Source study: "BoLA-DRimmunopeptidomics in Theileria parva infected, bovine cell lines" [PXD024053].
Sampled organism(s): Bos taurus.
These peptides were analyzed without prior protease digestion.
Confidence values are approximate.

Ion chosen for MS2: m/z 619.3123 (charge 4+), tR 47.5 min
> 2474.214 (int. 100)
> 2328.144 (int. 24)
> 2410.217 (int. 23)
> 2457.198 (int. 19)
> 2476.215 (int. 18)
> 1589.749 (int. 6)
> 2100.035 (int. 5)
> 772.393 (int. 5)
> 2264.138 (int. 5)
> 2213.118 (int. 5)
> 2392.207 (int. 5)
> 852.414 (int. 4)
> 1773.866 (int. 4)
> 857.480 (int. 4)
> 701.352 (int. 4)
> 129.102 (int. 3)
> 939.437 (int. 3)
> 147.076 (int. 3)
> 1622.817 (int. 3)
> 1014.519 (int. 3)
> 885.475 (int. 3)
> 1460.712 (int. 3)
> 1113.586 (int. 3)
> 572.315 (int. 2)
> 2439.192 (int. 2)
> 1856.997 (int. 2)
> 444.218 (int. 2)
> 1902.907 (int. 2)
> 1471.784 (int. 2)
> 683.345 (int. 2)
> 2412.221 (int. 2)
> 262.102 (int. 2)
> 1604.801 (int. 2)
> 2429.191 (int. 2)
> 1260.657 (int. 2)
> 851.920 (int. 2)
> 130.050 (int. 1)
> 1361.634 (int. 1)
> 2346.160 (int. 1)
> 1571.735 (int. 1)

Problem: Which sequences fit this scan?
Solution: RASEKEAIEVFM(ox)KSSFKDIDQ 0.99

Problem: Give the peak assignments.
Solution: {"147.076": "y1 +Q", "262.102": "y2 +D", "852.414": "y7", "939.437": "y8 +S", "1361.634": "y11 +FM(ox)K", "1460.712": "y12 +V", "1589.749": "y13 +E", "851.920": "y14++ +I", "1773.866": "y15 +A", "1902.907": "y16 +E", "444.218": "b4", "572.315": "b5 +K", "701.352": "b6 +E", "772.393": "b7 +A", "885.475": "b8 +I", "1014.519": "b9 +E", "1113.586": "b10 +V", "1260.657": "b11 +F", "1622.817": "b14 +M(ox)KS", "2100.035": "b18", "2213.118": "b19 +I", "2328.144": "b20 +D", "130.050": "y1-NH3", "1571.735": "y13-H2O", "683.345": "b6-H2O", "1471.784": "b13-CH4SO", "1604.801": "b14-H2O", "2264.138": "b20-CH4SO", "857.480": "a8", "2474.214": "precursor"}